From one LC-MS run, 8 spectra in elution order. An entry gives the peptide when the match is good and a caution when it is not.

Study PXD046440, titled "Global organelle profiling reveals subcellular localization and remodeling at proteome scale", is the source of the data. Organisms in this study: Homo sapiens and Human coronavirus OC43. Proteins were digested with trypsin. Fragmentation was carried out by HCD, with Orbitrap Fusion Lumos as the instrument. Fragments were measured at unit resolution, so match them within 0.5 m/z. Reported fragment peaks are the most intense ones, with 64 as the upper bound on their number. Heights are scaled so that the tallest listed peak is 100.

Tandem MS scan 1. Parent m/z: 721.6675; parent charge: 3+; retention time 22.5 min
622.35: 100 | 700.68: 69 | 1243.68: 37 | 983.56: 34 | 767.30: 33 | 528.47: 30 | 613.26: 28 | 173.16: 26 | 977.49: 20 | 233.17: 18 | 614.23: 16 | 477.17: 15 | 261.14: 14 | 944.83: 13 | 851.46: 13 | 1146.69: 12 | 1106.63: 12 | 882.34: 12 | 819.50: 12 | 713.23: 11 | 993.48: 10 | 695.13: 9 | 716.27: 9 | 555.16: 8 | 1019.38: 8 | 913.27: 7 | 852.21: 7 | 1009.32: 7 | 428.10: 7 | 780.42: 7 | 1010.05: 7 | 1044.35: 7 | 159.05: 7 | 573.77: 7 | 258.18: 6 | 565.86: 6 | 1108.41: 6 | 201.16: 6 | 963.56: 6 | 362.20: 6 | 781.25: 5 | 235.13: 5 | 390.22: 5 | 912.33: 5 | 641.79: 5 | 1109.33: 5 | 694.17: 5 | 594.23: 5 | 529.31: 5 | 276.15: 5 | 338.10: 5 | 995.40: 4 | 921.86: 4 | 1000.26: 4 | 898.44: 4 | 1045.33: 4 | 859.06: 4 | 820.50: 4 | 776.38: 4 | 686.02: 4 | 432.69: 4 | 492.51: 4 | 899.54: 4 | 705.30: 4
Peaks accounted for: {"imm W": 159.05, "y(2)-18": 258.18, "y(2)": 276.15, "a(3)": 390.22, "y(8)^2": 528.47, "b(5)": 694.17, "y(5)": 705.30, "b(14)^2": 851.46, "b(7)": 882.34, "b(15)^2": 944.83, "b(9)": 1108.41, "b(9) 13C": 1109.33}
Candidate: RNFM[Oxidation]ESTPEPRPNEWEK
Estimated probability: 98%
Formula: C93H139N27O31S | Calculated monoisotopic mass: 2161.9851 Da | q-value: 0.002 | Organism: Homo sapiens

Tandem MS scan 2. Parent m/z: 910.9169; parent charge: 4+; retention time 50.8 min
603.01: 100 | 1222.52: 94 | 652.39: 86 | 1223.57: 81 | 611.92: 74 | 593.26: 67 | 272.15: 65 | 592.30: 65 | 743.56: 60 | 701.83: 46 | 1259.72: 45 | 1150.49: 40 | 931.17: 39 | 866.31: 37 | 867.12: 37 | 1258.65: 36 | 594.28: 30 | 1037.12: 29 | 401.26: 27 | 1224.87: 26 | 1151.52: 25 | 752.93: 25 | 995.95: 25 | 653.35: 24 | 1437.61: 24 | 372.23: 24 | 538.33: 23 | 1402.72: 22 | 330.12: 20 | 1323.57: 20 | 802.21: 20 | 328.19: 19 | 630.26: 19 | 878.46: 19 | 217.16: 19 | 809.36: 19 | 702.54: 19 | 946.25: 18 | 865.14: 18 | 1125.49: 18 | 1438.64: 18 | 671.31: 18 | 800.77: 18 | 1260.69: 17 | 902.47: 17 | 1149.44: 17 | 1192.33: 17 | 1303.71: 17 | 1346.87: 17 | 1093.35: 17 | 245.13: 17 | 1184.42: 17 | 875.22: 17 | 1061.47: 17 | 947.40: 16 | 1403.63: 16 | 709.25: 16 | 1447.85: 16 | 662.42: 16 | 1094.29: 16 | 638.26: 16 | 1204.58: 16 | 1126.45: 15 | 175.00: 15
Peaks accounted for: {"y(1)": 175.00, "y(2)": 272.15, "y(3)": 401.26, "b(9)^2 or a(5)": 538.33, "b(10)^2": 603.01, "y(9)^2": 611.92, "b(11)^2": 652.39, "y(10)^2": 662.42, "b(12)^2": 701.83, "y(6)": 802.21, "b(15)^2": 866.31, "b(16)^2": 931.17, "y(8)": 1125.49, "y(8) 13C": 1126.45, "b(20)-18^2 or b(29)-18^3": 1150.49, "b(10)": 1204.58, "y(9)": 1222.52, "y(9) 13C": 1223.57, "b(22)^2": 1258.65, "b(11)": 1303.71, "y(10)": 1323.57, "b(12)": 1402.72, "b(12) 13C": 1403.63, "y(11)": 1437.61, "y(11) 13C": 1438.64}
Candidate: TQAHQGHWEEVVTLDEETLNTPC[Carbamidomethyl]YC[Carbamidomethyl]QLEPR
Estimated probability: 99%
Formula: C155H234N44O54S2 | Calculated monoisotopic mass: 3639.6358 Da | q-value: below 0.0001 | Organism: Homo sapiens

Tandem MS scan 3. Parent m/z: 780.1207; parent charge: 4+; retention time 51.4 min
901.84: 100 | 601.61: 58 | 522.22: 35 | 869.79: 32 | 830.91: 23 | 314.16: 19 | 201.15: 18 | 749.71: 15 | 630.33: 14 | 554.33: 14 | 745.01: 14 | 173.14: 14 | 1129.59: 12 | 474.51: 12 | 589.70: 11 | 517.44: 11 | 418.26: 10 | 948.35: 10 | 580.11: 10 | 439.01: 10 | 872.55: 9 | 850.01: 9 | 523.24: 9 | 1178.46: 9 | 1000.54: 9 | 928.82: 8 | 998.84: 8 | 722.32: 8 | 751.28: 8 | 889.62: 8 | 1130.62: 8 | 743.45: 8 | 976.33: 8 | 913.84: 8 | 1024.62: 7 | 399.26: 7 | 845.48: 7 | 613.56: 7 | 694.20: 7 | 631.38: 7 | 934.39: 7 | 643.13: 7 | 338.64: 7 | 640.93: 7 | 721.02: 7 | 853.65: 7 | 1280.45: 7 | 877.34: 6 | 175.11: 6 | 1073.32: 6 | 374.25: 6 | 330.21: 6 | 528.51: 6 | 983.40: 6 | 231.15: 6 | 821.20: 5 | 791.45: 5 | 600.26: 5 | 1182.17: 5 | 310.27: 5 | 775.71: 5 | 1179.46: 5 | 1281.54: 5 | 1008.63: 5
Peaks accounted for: {"a(2)": 173.14, "y(1)": 175.11, "b(2)": 201.15, "b(3)": 314.16, "a(4)": 399.26, "y(4)": 522.22, "y(4) 13C": 523.24, "y(10)^2": 589.70, "y(15)^3": 601.61, "b(6)": 643.13, "y(6)": 694.20, "precursor-18^4": 775.71, "y(15)^2": 901.84, "y(17)-18^2": 998.84, "y(10)": 1178.46, "y(10) 13C": 1179.46}
Candidate: SLLLTDISMENVPM[Oxidation]DTYPIHHGDPSYR
Estimated probability: 85%
Formula: C136H209N35O45S2 | Calculated monoisotopic mass: 3116.4583 Da | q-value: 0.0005 | Organism: Homo sapiens

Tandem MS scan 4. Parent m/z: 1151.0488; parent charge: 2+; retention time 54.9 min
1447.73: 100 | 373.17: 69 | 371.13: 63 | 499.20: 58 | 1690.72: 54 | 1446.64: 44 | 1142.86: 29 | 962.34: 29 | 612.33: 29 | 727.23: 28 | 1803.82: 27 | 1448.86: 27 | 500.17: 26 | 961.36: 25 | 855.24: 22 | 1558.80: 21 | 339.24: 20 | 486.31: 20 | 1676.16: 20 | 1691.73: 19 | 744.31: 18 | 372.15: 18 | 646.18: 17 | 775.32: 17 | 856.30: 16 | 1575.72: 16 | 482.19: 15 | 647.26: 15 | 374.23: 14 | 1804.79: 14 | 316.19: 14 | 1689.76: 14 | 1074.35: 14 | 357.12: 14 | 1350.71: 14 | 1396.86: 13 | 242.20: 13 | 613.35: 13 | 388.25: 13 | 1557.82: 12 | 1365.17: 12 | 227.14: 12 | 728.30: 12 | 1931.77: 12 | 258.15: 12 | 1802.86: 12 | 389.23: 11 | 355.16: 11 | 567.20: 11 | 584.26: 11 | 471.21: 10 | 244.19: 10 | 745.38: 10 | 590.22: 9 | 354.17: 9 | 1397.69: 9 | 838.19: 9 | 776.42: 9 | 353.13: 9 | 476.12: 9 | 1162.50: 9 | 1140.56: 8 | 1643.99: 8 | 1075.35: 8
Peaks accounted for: {"b(2) or y(2)-18": 258.15, "b(3)-18": 353.13, "y(3)-18": 355.16, "b(3)": 371.13, "b(3) 13C": 372.15, "y(3)": 373.17, "y(3) 13C": 374.23, "a(4)": 471.21, "b(4)-17": 482.19, "y(4)": 486.31, "b(4)": 499.20, "b(4) 13C": 500.17, "a(5)": 584.26, "b(5)": 612.33, "b(5) 13C": 613.35, "y(5)": 646.18, "b(6)": 727.23, "b(6) 13C": 728.30, "y(6)": 775.32, "y(6) 13C": 776.42, "b(7)-17": 838.19, "b(7)": 855.24, "y(7)": 961.36, "y(8)": 1074.35, "y(8) 13C": 1075.35, "b(10)": 1140.56, "y(12)": 1446.64, "y(14)": 1689.76, "y(15)": 1802.86}
Candidate: C[Carbamidomethyl]PLQIDQPSTSIWEC[Carbamidomethyl]LPEK
Estimated probability: 99%
Formula: C100H157N25O33S2 | Calculated monoisotopic mass: 2300.0817 Da | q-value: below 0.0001 | Organism: Homo sapiens

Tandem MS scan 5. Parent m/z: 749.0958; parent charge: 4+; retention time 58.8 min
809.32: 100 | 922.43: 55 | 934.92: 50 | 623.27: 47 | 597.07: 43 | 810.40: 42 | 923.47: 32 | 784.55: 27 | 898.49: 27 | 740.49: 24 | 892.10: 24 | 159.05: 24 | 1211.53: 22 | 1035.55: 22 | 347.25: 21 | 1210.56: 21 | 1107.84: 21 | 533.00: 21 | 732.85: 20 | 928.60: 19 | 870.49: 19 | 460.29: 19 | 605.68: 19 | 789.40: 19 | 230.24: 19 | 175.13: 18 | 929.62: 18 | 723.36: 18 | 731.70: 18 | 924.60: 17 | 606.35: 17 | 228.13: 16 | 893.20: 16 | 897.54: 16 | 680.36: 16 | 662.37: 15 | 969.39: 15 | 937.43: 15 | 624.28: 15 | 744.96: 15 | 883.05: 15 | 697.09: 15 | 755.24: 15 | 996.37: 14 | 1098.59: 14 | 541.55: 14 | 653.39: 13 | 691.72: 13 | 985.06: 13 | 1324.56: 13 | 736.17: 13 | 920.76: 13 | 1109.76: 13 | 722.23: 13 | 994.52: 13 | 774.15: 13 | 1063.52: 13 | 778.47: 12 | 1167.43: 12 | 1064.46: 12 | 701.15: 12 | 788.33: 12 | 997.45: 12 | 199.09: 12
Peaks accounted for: {"y(1)": 175.13, "y(4)": 533.00, "b(12)^2": 662.37, "y(14)^2": 892.10, "b(9)": 934.92, "b(19)^2": 1107.84}
Candidate: TFQDDGLGTFQLHYQAFMLSC[Carbamidomethyl]NFPR
Estimated probability: 45%
Close rivals: GGKPM[Oxidation]PLLAC[Carbamidomethyl]TMAIMFC[Carbamidomethyl]TC[Carbamidomethyl]NGYLQSR [15%]
More than one peptide fits the precursor and some of the fragments.

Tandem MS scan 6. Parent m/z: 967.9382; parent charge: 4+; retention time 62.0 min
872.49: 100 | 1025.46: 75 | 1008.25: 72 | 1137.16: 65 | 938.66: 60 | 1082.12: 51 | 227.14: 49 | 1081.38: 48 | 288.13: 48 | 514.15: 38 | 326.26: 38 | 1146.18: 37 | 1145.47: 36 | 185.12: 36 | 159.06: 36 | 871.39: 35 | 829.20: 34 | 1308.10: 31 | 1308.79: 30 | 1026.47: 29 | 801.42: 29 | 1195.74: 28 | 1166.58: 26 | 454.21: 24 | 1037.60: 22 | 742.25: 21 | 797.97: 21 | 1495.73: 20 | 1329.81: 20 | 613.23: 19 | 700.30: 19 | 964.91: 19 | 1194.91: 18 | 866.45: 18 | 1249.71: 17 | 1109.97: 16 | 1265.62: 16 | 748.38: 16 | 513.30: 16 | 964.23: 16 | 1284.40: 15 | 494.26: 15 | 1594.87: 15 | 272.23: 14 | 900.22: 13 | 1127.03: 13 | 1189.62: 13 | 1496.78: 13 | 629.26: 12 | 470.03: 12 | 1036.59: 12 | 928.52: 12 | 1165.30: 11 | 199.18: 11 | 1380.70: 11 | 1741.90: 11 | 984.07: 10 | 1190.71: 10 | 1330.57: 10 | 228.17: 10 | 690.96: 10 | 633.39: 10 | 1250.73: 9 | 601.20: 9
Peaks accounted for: {"imm W": 159.06, "y(3)^2": 185.12, "b(5)": 494.26, "y(9)^2": 513.30, "y(6)": 742.25, "y(7)": 829.20, "y(22)^3": 866.45, "y(23)^3": 900.22, "y(8)": 928.52, "b(18)^2": 984.07, "y(9)": 1025.46, "y(9) 13C": 1026.47, "y(21)^2 or b(23)^2": 1249.71, "b(24)^2": 1329.81, "b(31)-18^2": 1741.90}
Candidate: LGHGEPTFMNSTVFHVPDVADMDC[Carbamidomethyl]WPVSPEFGHR
Estimated probability: 90%
Formula: C172H246N46O51S3 | Calculated monoisotopic mass: 3867.7232 Da | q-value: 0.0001 | Organism: Homo sapiens

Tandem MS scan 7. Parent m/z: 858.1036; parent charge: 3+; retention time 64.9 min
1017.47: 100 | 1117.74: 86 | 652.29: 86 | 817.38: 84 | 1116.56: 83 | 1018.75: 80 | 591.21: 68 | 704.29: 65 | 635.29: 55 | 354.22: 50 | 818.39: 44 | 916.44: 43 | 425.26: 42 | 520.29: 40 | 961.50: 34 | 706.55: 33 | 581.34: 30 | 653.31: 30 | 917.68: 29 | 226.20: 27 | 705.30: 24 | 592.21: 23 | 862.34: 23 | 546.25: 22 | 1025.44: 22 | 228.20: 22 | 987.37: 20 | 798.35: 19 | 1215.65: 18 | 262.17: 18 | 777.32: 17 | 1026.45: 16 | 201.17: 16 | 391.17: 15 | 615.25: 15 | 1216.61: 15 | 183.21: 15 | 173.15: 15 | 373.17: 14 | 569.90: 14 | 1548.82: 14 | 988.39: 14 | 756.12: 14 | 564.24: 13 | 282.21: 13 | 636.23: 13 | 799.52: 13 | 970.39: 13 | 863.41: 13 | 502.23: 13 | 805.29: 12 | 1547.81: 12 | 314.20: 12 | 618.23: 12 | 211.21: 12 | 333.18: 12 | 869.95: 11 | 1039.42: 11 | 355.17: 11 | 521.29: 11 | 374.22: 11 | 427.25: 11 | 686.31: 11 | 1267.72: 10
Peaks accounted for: {"b(2)": 228.20, "y(2)": 262.17, "y(3)": 391.17, "y(4)-18": 502.23, "y(4)": 520.29, "y(4) 13C": 521.29, "b(5)-17": 564.24, "b(5)": 581.34, "y(5)": 591.21, "y(5) 13C": 592.21, "b(6)-17": 635.29, "b(6)-17 13C": 636.23, "b(6)": 652.29, "b(6) 13C": 653.31, "y(6)-18": 686.31, "y(6)": 704.29, "y(6) 13C": 705.30, "y(7)": 817.38, "y(7) 13C": 818.39, "b(8)": 862.34, "b(8) 13C": 863.41, "y(8)": 916.44, "y(9)": 1017.47, "b(9)": 1025.44, "b(9) 13C": 1026.45, "y(10)": 1116.56, "y(11)": 1215.65, "y(11) 13C": 1216.61, "y(14)": 1547.81, "y(14) 13C": 1548.82}
Candidate: LNPQQAPLYGDC[Carbamidomethyl]VVTVLLAEEDK
Estimated probability: 99%
Formula: C113H182N28O38S | Calculated monoisotopic mass: 2571.2891 Da | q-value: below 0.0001 | Organism: Homo sapiens

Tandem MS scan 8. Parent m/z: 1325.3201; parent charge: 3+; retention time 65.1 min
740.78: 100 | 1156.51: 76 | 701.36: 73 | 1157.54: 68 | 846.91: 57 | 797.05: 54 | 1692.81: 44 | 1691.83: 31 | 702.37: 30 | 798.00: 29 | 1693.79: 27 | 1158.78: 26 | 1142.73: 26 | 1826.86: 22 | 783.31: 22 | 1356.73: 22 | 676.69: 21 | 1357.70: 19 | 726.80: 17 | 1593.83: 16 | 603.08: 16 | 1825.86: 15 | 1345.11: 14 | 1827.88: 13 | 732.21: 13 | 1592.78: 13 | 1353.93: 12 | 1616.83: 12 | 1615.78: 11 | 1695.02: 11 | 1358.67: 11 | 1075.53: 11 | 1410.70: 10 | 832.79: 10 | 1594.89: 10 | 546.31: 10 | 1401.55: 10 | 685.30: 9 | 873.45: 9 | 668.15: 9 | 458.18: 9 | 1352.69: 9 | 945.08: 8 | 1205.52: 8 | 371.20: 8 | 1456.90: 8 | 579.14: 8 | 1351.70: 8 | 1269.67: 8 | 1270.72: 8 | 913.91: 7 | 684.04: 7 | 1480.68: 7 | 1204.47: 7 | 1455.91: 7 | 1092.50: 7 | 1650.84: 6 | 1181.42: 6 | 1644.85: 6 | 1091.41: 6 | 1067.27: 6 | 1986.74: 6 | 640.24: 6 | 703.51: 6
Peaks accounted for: {"y(3)-18": 371.20, "b(9)^2": 546.31, "b(10)^2": 603.08, "b(11)^2": 676.69, "y(6)": 701.36, "y(6) 13C": 702.37, "b(12)^2": 740.78, "b(13)^2": 797.05, "b(14)^2": 846.91, "y(8)": 873.45, "y(16)^2": 913.91, "b(9)": 1091.41, "y(10)": 1156.51, "y(10) 13C": 1157.54, "b(10)": 1204.47, "y(11)": 1269.67, "y(11) 13C": 1270.72, "b(11)": 1351.70, "y(12)": 1356.73, "y(12) 13C": 1357.70, "y(13)": 1455.91, "b(13)": 1592.78, "y(14)": 1615.78, "y(14) 13C": 1616.83, "b(14)": 1691.83, "y(16)": 1825.86}
Candidate: LLDHC[Carbamidomethyl]NSNHLFQIVPVTC[Carbamidomethyl]PIC[Carbamidomethyl]VSLPWGDPSQITR
Estimated probability: 90%
Formula: C175H273N49O51S3 | Calculated monoisotopic mass: 3972.9437 Da | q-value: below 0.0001 | Organism: Homo sapiens